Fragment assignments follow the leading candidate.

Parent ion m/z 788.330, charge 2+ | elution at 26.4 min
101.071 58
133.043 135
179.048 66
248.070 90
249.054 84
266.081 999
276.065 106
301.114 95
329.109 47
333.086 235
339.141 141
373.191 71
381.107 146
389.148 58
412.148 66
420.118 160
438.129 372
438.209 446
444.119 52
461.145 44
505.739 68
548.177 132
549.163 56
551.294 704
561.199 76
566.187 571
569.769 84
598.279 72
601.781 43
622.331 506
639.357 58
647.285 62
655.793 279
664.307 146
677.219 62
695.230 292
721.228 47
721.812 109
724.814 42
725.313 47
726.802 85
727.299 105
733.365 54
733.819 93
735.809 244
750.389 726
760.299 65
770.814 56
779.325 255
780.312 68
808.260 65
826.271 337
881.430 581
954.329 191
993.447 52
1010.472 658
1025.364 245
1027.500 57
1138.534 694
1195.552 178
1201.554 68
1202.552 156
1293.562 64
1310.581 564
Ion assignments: [(266.08, "y2"), (750.39, "b7"), (551.29, "b5"), (1138.53, "b10"), (1010.47, "b9"), (881.43, "b8"), (566.19, "y5"), (1310.58, "b12"), (622.33, "b6"), (438.21, "b4"), (438.13, "y4"), (826.27, "y7"), (695.23, "y6"), (655.79, "b12(2+)"), (779.33, "precursor-H2O(2+)"), (1025.36, "y9"), (735.81, "b13(2+)"), (333.09, "int. GDC(cam)"), (954.33, "y8"), (1195.55, "b11"), (420.12, "y4-H2O"), (381.11, "y3"), (339.14, "b3"), (133.04, "imm(C(cam))"), (548.18, "y5-H2O"), (276.07, "int. DC(cam)"), (727.30, "b13-NH3(2+)"), (301.11, "int. QGD"), (248.07, "y2-H2O"), (726.80, "b13-H2O(2+)"), (569.77, "b10(2+)"), (598.28, "b11(2+)"), (505.74, "b9(2+)"), (808.26, "y7-H2O"), (1293.56, "b12-NH3"), (647.29, "b12-NH3(2+)"), (677.22, "y6-H2O"), (389.15, "int. QME"), (101.07, "imm(Q)"), (549.16, "y5-NH3"), (733.37, "b7-NH3"), (993.45, "b9-NH3"), (461.15, "int. QGDC(cam)")]
ID: SNHVLAQMEQGDC(cam)S, very strong
Molecular formula: C61H98N20O25S2
Share of listed intensity explained: 88%

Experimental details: Recorded for this sample: run type: standard. The experiment used HCD for fragmentation. Origin: chemical peptide synthesis.